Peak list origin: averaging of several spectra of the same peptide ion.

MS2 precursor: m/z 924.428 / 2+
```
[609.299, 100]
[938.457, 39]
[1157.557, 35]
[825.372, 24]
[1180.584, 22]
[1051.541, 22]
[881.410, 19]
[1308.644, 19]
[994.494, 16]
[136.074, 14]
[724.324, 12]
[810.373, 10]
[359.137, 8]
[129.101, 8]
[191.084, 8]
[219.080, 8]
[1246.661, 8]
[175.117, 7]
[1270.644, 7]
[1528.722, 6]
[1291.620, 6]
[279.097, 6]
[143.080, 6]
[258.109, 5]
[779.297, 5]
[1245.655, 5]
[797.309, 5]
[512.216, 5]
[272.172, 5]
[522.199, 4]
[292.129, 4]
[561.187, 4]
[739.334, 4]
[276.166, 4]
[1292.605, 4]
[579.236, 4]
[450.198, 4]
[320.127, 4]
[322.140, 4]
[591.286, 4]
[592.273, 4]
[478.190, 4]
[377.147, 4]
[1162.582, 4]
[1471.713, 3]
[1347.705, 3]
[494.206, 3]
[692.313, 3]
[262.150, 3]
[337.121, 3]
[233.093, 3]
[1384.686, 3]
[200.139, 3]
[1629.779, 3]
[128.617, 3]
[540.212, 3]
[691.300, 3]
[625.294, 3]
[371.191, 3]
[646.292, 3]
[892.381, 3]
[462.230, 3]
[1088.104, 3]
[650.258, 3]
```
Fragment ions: 175.117 (y1); 262.150 (y2); 609.299 (y5); 724.324 (y6); 825.372 (y7); 938.457 (y8); 1051.541 (y9); 1180.584 (y10); 1308.644 (y11); 1471.713 (y12); 1528.722 (y13); 1629.779 (y14); 219.080 (b2); 320.127 (b3); 377.147 (b4); 540.212 (b5); 797.309 (b7); 591.286 (y5-H2O); 592.273 (y5-NH3); 1162.582 (y10-H2O); 1291.620 (y11-NH3); 359.137 (b4-H2O); 522.199 (b5-H2O); 650.258 (b6-H2O); 779.297 (b7-H2O); 892.381 (b8-H2O); 191.084 (a2); 292.129 (a3); 512.216 (a5); 233.093 (internal MT); 258.109 (internal QE); 322.140 (internal TGY); 371.191 (internal QEI); 450.198 (internal TGYQ); 478.190 (internal GYQE); 136.074 (imm(Y)); 1292.605 (y11-NH3 M+1)
Candidate sequences: {"SMTGYQEILTDPSYSR": "99%"}
Modified residues: none | Molecular formula: C79H122N20O29S | Share of listed intensity explained: 68% | Organism: Escherichia coli | Order not shown by the fragments: S1-M2, P12-Y14

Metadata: The sample was obtained from Escherichia coli. Fragmentation by HCD.